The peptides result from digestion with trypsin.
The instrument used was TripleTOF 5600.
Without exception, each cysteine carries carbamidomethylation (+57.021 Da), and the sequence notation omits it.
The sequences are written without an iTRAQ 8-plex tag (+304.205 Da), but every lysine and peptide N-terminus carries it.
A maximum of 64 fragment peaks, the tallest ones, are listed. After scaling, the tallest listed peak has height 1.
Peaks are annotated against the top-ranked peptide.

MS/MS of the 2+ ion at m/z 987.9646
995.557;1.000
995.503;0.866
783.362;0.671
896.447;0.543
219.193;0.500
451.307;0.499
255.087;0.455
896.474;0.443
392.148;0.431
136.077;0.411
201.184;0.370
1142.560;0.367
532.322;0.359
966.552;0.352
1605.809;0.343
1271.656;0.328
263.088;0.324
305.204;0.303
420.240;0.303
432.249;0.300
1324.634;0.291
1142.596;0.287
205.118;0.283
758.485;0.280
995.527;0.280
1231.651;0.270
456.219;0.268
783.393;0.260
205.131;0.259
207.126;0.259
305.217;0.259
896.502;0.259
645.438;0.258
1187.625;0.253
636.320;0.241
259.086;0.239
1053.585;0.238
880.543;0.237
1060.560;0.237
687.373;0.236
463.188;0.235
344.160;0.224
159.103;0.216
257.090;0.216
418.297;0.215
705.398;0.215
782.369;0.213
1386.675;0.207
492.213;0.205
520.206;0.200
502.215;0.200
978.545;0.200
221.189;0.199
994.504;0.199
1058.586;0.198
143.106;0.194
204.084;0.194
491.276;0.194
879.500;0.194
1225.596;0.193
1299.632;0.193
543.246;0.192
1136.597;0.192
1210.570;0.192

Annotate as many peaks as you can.
896.474 b5+; 136.077 imm. Y; 1271.656 b8+; 263.088 y2+; 420.240 b1+; 1142.596 b7+; 995.527 b6+; 783.393 b4+; 636.320 b3-H2O+; 1386.675 b9+; 491.276 b2+

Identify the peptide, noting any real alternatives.
1. DAYELVFEDAGVVDE, 99%

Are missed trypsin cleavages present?
The peptide contains none.

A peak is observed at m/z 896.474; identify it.
Assignment for m/z 896.474: b5+, i.e. the first 5 residues (DAYEL), charge 1+.

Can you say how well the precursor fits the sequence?
We calculate m/z 987.9779, so the error is -13.5 ppm.